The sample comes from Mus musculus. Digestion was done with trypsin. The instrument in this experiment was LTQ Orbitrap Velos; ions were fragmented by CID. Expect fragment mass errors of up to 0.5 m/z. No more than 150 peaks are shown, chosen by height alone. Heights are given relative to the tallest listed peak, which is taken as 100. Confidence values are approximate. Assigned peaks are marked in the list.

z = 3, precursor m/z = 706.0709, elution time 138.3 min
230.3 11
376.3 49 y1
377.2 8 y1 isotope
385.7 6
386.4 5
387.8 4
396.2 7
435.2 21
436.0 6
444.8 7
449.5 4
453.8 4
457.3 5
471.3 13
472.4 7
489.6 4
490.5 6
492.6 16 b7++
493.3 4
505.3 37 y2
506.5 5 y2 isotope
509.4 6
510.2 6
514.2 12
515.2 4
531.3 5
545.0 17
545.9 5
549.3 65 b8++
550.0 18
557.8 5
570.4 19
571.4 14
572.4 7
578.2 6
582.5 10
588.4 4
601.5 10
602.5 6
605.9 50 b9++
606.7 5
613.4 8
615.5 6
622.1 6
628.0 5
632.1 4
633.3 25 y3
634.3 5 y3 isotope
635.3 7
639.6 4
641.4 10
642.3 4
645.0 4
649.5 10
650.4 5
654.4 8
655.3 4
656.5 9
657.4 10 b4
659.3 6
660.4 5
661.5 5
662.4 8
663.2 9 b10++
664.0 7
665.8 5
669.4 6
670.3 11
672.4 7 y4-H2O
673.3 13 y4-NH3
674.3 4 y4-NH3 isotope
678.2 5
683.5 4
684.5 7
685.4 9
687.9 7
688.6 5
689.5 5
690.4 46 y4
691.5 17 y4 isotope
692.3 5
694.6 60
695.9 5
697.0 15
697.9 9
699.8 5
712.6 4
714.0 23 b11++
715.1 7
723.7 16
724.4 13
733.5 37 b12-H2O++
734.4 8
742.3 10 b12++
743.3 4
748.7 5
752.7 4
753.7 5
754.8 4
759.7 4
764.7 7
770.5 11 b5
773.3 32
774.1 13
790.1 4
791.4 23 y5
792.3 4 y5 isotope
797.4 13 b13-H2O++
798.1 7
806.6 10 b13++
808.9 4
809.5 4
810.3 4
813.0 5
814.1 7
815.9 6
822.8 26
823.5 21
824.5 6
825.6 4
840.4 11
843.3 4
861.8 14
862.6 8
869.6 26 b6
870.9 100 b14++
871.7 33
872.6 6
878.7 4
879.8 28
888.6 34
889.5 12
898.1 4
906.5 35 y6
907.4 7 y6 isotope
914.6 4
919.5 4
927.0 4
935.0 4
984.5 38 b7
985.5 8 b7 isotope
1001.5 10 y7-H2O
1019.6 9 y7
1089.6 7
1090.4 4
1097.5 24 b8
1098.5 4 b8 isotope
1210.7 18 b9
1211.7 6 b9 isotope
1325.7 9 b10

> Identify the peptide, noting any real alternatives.
1) [TMT6plex]-ALQDLVDLLDTGQEK[TMT6plex] (confidence 99%)

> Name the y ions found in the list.
y1, y2, y3, y4, y5, y6 and y7.

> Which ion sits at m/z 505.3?
Peak m/z 505.3 -> y2: the last 2 residues (EK), charge 1+.

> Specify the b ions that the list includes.
b4, b5, b6, b7, b8, b9, b10, b11, b12, b13 and b14.

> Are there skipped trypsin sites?
Missed sites: 0.